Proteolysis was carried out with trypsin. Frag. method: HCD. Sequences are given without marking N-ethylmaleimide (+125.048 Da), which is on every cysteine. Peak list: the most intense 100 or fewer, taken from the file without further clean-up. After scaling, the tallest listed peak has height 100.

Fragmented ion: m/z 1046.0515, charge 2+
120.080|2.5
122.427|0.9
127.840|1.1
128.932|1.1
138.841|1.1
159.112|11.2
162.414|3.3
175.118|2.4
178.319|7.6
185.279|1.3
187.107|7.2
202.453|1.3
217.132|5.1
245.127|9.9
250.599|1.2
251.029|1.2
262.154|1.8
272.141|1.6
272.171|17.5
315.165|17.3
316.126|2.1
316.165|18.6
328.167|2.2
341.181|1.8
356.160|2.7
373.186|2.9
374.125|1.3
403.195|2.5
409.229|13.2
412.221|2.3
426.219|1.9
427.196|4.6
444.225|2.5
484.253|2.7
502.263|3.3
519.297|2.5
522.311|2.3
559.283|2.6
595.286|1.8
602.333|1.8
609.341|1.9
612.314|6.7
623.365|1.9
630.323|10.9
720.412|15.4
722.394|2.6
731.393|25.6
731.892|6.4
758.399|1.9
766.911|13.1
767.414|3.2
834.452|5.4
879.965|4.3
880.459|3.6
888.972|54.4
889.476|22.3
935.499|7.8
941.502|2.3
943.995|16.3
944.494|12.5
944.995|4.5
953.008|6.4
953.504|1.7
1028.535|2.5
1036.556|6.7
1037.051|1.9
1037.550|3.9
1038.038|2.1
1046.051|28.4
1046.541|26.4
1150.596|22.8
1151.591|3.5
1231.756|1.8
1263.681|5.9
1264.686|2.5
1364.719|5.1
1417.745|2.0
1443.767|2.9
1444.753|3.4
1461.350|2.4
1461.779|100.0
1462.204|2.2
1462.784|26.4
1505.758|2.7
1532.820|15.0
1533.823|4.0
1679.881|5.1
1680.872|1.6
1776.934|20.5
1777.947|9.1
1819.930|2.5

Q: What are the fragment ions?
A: 175.12 y1 +R | 272.17 y2 +P | 409.23 y3 +H | 522.31 y4 +L | 623.37 y5 +T | 720.41 y6 +P | 834.45 y7 +N | 935.50 y8 +T | 1036.56 y9 +T | 1150.60 y10 +N | 1263.68 y11 +I | 1364.72 y12 +T | 1461.78 y13 +P | 731.39 y13^2 | 1532.82 y14 +A | 766.91 y14^2 | 1679.88 y15 +F | 1776.93 y16 +P | 888.97 y16^2 | 953.01 y17^2 +Q | 187.11 b2 +SV | 315.17 b3 +Q | 412.22 b4 +P | 559.28 b5 +F | 630.32 b6 +A | 941.50 b9 +PTI | 1819.93 b17 | 1443.77 y13-18 | 1444.75 y13-17 | 722.39 y13-18^2 | 758.40 y14-17^2 | 879.97 y16-18^2 | 944.00 y17-18^2 | 612.31 b6-18 | 159.11 a2 | 1046.05 p^2 | 217.13 internal PF-28 | 245.13 internal PF | 316.17 internal PFA | 373.19 internal QPF | 444.23 internal QPFA | 120.08 F immonium | 731.89 y13^2 isotope | 767.41 y14^2 isotope | 880.46 y16-18^2 isotope | 889.48 y16^2 isotope | 944.49 y17-18^2 isotope | 945.00 y17-18^2 2nd isotope | 953.50 y17^2 isotope | 1037.55 y9 isotope | 1151.59 y10 isotope | 1264.69 y11 isotope | 1462.78 y13 isotope | 1533.82 y14 isotope | 1680.87 y15 isotope | 1777.95 y16 isotope

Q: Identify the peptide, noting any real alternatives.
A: {"SVQPFAPTINTTNPTLHPR": 0.99}

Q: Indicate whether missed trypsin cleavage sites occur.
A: The peptide contains none.

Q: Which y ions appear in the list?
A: y1, y2, y3, y4, y5, y6, y7, y8, y9, y10, y11, y12, y13, y14, y15, y16 and y17.

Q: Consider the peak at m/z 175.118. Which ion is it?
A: The ion y1 accounts for m/z 175.118: the last residue (R), charge 1+.

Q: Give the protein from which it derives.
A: WD repeat protein, Prp8 binding protein (Rt10032_c07g3130, A0A511KFG2, Rhodotorula toruloides), residues 303 to 321; the same sequence is also encoded elsewhere (other genes: 3).